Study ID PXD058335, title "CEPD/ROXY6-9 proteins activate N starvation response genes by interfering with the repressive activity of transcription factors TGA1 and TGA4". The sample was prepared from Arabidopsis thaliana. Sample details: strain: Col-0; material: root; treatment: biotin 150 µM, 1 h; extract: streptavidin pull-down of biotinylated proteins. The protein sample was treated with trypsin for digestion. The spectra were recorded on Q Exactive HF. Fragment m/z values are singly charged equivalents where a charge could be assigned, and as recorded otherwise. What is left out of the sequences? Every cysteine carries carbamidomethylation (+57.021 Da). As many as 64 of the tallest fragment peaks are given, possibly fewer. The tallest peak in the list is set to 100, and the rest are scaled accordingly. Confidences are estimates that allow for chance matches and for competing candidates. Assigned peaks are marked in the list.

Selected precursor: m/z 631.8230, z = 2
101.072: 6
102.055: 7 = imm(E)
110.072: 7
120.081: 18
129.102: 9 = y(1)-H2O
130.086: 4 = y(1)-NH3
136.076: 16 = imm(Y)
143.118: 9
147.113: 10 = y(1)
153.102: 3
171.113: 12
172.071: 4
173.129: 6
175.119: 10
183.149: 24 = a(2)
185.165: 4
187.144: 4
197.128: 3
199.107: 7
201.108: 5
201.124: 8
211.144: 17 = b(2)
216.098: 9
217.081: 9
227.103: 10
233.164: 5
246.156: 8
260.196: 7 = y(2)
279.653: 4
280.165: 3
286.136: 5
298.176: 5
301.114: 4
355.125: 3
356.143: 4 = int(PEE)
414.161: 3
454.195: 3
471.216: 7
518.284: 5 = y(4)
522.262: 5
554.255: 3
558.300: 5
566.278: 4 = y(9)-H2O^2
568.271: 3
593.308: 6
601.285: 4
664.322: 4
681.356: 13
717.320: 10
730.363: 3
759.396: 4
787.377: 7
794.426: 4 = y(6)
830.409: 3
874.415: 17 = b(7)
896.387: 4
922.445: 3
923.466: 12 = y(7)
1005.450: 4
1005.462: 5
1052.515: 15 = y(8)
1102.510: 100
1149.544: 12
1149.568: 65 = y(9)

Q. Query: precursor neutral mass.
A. 1261.631 Da; that is (m/z − 1.00728) times 2.

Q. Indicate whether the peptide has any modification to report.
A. The answer is no.

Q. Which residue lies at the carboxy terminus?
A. The residue is lysine (K).

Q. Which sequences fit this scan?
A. LPEEYLEELK
Match confidence: 90%
Close rivals: none found

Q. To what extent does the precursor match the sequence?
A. Error in ppm: -10.1 (calculated m/z 631.8294).

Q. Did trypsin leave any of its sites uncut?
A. Count: 0.

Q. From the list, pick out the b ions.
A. b2 and b7.

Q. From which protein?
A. Protein OBERON 1 (OBE1, Q9S736), residues 110 to 119; the same sequence is also encoded elsewhere (other genes: 3).